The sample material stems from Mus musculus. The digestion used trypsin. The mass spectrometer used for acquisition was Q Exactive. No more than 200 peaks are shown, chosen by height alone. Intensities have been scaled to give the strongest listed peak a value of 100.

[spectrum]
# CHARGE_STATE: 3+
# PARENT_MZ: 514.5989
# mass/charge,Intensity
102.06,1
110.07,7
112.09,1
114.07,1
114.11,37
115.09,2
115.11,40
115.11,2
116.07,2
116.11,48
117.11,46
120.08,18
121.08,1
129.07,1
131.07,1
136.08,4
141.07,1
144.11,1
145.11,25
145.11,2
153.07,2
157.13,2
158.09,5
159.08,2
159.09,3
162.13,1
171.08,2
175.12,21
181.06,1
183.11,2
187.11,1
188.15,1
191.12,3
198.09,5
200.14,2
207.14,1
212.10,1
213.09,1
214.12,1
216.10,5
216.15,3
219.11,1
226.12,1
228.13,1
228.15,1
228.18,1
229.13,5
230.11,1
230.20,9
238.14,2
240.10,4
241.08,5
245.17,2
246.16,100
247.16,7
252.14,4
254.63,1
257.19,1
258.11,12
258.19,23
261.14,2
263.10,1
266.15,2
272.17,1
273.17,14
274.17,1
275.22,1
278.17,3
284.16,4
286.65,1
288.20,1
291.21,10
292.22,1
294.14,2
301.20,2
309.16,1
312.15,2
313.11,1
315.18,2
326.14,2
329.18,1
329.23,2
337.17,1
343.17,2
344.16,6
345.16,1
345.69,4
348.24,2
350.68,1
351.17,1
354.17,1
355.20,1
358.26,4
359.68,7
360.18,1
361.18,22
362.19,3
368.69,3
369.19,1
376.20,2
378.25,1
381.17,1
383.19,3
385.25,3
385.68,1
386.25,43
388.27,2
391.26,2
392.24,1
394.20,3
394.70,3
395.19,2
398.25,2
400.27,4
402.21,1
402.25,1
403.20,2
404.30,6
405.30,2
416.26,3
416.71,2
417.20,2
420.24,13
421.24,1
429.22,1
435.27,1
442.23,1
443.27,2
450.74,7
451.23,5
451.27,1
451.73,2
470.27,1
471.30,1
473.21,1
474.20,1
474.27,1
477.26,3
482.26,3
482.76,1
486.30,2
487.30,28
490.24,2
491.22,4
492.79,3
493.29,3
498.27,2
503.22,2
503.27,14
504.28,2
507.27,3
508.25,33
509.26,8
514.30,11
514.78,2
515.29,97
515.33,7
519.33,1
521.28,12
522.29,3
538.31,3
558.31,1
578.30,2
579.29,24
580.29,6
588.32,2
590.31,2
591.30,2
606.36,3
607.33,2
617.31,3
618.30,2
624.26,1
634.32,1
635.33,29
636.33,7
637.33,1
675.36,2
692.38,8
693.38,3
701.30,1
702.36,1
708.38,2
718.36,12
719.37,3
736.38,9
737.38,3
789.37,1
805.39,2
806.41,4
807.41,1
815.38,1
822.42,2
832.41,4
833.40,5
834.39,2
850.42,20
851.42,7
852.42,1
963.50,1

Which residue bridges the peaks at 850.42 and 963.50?
The gap equals 113.08 and corresponds to leucine or isoleucine (L/I), which has a residue mass of 113.08.

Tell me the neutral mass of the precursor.
Using (m/z − 1.00728) × 3, the mass is 1540.775 Da.

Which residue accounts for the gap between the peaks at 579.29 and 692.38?
Observed difference: 113.09. Matching residue: leucine or isoleucine (L/I). Residue mass: 113.08.

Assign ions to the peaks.
112.09 imm. R-NH3 | 114.11 reporter | 115.11 reporter | 115.11 reporter | 116.11 reporter | 117.11 reporter | 120.08 imm. F | 121.08 imm. F M+1 | 145.11 cleaved tag | 158.09 y1-NH3 | 175.12 y1 | 191.12 internal-AF-CO | 198.09 internal-TN-H2O | 200.14 internal-NL-CO | 216.10 internal-TN | 219.11 internal-AF | 228.13 internal-NL | 228.15 y2-H2O | 229.13 y2-NH3 | 245.17 a1 | 246.16 y2 | 247.16 y2 M+1 | 254.63 y4^2 | 263.10 internal-FN(+0.98) | 273.17 b1 | 274.17 b1 M+1 | 343.17 y3-H2O | 344.16 y3-NH3 | 345.16 y3-NH3 M+1 | 361.18 y3 | 362.19 y3 M+1 | 392.24 a2 | 420.24 b2 | 421.24 b2 M+1 | 490.24 y4-H2O | 491.22 y4-NH3 | 503.27 b3-H2O | 504.28 b3-H2O M+1 | 508.25 y4 | 509.26 y4 M+1 | 521.28 b3 | 522.29 b3 M+1 | 579.29 y5 | 580.29 y5 M+1 | 607.33 a4 | 617.31 b4-H2O | 618.30 b4-NH3 | 635.33 b4 | 636.33 b4 M+1 | 637.33 b4 M+2 | 692.38 y6 | 693.38 y6 M+1 | 708.38 a5 | 718.36 b5-H2O | 719.37 b5-H2O M+1 | 736.38 b5 | 737.38 b5 M+1 | 806.41 y7 | 807.41 y7 M+1 | 822.42 a6 | 832.41 b6-H2O | 833.40 b6-NH3 | 834.39 b6-NH3 M+1 | 850.42 b6 | 851.42 b6 M+1 | 852.42 b6 M+2 | 963.50 b7

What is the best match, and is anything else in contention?
1) (+144.10)-QFTNTNLAFN(+0.98)AR 0.99

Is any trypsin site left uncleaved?
No, none.

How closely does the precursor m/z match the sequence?
The expected m/z is 514.5991, making the error -0.5 ppm.